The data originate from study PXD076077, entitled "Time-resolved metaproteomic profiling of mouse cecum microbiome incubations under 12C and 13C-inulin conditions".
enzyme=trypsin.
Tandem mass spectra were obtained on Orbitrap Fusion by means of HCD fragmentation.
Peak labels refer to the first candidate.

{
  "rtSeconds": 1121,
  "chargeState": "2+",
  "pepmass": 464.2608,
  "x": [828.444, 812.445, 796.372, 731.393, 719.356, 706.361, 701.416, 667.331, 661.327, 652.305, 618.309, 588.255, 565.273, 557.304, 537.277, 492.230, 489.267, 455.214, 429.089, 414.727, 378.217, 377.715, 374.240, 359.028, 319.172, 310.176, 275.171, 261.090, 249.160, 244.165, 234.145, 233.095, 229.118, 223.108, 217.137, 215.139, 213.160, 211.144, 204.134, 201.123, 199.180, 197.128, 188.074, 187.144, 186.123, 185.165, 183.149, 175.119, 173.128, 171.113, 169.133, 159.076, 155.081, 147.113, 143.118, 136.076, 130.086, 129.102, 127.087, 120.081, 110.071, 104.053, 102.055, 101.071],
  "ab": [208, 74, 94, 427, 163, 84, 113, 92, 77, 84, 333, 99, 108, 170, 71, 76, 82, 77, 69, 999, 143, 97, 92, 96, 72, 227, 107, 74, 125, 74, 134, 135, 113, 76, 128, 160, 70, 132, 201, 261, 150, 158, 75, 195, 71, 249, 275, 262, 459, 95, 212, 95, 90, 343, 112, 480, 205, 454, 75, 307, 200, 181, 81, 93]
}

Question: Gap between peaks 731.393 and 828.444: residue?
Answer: Observed 97.051, residue mass 97.053, matched to proline (P).

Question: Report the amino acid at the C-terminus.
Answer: Lysine, written K.

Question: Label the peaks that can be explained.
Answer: 414.73 y8 2+, 129.10 y1-H2O, 731.39 y7, 147.11 y1, 618.31 y6, 169.13 a2, 828.44 y8, 130.09 y1-NH3, 204.13 y2, 197.13 b2, 275.17 y3, 374.24 y4, 489.27 y5, 102.06 imm(E), 455.21 internal-PLEN(+0.98), 186.12 y2-H2O

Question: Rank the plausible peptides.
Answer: VPLEN(+0.98)VAGK
Certainty: 0.99

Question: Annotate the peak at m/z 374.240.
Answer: What appears at m/z 374.240 is y4, namely the last 4 residues (VAGK), charge 1+.

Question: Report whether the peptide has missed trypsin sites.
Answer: None.

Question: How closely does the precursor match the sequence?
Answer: Error in ppm: -0.3 (calculated m/z 464.2609).

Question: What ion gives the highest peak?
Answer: The signal at m/z 414.727 corresponds to y8 2+, namely the last 8 residues (PLENVAGK), charge 2+.